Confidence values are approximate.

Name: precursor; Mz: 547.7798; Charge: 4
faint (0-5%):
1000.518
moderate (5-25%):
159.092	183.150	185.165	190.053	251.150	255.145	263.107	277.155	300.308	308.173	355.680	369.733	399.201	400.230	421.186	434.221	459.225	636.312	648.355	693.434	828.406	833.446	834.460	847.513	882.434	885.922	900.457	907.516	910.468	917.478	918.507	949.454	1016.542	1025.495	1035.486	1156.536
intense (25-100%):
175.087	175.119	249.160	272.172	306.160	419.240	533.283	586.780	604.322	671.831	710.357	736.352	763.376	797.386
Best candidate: KGVCDQSFGIHVAELANFPR
Chance of being right: 99%
Formula: C97H150N28O28S; Calculated mass: 2187.0895 Da; Bond coverage: 10 of 19; From protein: DNA mismatch repair protein Msh2 (Msh2, P43247); Protein's organism: Mus musculus
Assignments: 175.119 -> y(1); 251.150 -> int(IH); 255.145 -> y(2)-NH3; 272.172 -> y(2); 308.173 -> int(GIH); 419.240 -> y(3); 533.283 -> y(4); 586.780 -> b(11)^2+; 604.322 -> y(5); 636.312 -> b(12)^2+; 671.831 -> b(13)^2+; 736.352 -> b(14)^2+; 828.406 -> b(16)^2+; 900.457 -> y(8)-NH3; 917.478 -> y(8); 1016.542 -> y(9); 1035.486 -> b(10)

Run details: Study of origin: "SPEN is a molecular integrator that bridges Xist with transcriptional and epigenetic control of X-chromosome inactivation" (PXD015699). The material is from Mus musculus. Recorded for this sample: material: nuclear extract; extract: GFP-trap immunoprecipitate. For digestion, trypsin was used. Instrument: Q Exactive HF-X (fragmentation by HCD).